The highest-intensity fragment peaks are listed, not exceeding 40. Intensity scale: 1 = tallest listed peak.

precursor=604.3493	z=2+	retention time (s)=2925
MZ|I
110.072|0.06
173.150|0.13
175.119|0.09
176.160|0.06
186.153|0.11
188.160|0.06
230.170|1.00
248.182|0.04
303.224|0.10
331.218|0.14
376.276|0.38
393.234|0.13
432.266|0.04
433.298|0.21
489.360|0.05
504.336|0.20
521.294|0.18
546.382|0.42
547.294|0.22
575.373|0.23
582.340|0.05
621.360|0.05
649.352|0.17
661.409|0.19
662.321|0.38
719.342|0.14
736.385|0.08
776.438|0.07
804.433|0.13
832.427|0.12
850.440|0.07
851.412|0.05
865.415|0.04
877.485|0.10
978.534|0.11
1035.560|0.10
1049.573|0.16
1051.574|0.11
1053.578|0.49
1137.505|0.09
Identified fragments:
m/z 376.276: y1 +K[TMT6plex]
m/z 489.360: y2 +L
m/z 546.382: y3 +G
m/z 661.409: y4 +D
m/z 776.438: y5 +D
m/z 877.485: y6 +T
m/z 331.218: b1 +[TMT6plex]-T
m/z 432.266: b2 +T
m/z 547.294: b3 +D
m/z 662.321: b4 +D
m/z 719.342: b5 +G
m/z 832.427: b6 +L
m/z 303.224: a1
m/z 804.433: a6
m/z 230.170: intact tag
Rank 1: [TMT6plex]-TTDDGLK[TMT6plex], probability 0.99
Modified residues: a TMT 6/10/11-plex tag on the N-terminus and a TMT 6/10/11-plex tag on K7
Elemental formula: C46[13C]8H92N10[15N]2O18
Precursor error: -1.8 ppm
Explained intensity: 53%
Backbone bonds with an ion: 6 of 6
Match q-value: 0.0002
Neutral mass: 1206.684 Da
Stretches of unproven order: none

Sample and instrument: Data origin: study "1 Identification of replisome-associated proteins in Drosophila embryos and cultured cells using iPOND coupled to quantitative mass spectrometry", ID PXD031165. This one is from Drosophila melanogaster. The sample: extract: iPOND streptavidin pull-down of EdU-labelled nascent chromatin; multiplexed conditions: EdU pulse and thymidine chase replicates. The protease used was trypsin. Fragmentation technique: HCD.